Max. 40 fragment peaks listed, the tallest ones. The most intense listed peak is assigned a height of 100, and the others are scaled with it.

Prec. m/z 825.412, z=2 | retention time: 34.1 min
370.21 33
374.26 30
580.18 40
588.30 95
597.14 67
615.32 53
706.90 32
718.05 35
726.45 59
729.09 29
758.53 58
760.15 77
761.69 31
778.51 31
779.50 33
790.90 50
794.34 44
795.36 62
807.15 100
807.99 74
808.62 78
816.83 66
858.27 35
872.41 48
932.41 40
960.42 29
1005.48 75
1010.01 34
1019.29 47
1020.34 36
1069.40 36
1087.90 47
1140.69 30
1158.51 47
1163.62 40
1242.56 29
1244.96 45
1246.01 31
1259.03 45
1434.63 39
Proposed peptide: NTGDQDFNGILTNIK
ID confidence: strong, 90%
Mods: none
Formula: C70H112N20O26
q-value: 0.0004
Termini: one end was not made by the enzyme
Residues the ladder does not order: N1-T2, G3-F7, G9-I10, L11-T12, N13-K15
Fragment matches:
* 374.26 = y(3) +NIK
* 588.30 = y(5) +LT
* 758.53 = y(7) +GI
* 872.41 = y(8) +N
* 1434.63 = y(13)
* 718.05 = y(13) 2+

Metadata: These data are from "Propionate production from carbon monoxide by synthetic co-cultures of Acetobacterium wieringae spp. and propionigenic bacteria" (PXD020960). Species in the dataset: Acetobacterium wieringae and Anaerotignum neopropionicum DSM 3847. Conditions of this sample: strain: Acetobacterium wieringae strain JM + Anaerotignum neopropionicum DSM 3847; material: cell pellet; treatment: carbon monoxide with 20 mM acetate; medium: basal medium with 1 mM formate, 0.1 g/L yeast extract, 20 mM acetate, CO/N2/CO2 (50:30:20) headspace; time: day 4; extract: SDS lysate, in-gel trypsin digest; fraction: gel slice 2. Proteolysis was carried out with trypsin. The peptide ions were fragmented by CID; the mass spectrometer was LTQ Orbitrap. Fragment tolerance: 0.5 m/z.